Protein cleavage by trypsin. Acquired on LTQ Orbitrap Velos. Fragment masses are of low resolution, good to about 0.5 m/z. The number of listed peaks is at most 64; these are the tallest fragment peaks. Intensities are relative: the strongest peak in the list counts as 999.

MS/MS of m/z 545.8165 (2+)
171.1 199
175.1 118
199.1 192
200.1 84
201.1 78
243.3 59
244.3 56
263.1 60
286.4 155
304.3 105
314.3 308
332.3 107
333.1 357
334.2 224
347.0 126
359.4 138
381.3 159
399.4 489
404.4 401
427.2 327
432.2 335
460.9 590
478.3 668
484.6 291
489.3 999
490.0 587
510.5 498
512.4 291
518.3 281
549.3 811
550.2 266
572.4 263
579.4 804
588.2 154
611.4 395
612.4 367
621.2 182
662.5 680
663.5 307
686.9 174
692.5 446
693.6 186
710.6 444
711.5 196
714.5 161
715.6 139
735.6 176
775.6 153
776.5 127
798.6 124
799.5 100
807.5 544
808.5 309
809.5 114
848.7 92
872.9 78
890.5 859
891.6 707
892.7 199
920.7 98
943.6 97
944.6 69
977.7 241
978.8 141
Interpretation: IGIDLFKER
Probability: 99%
Calculated monoisotopic mass: 1089.6182 Da; Matched intensity: 36%; Cleavages seen: 8 of 8; Order not shown by the fragments: none
What each peak is: 175.1 is y_1; 304.3 is y_2; 432.2 is y_3; 579.4 is y_4; 692.5 is y_5; 347.0 is y_5²⁺; 807.5 is y_6; 404.4 is y_6²⁺; 920.7 is y_7; 460.9 is y_7²⁺; 977.7 is y_8; 489.3 is y_8²⁺; 171.1 is b_2; 399.4 is b_4; 512.4 is b_5; 381.3 is b_4-H2O; 693.6 is y_5+i; 808.5 is y_6+i; 978.8 is y_8+i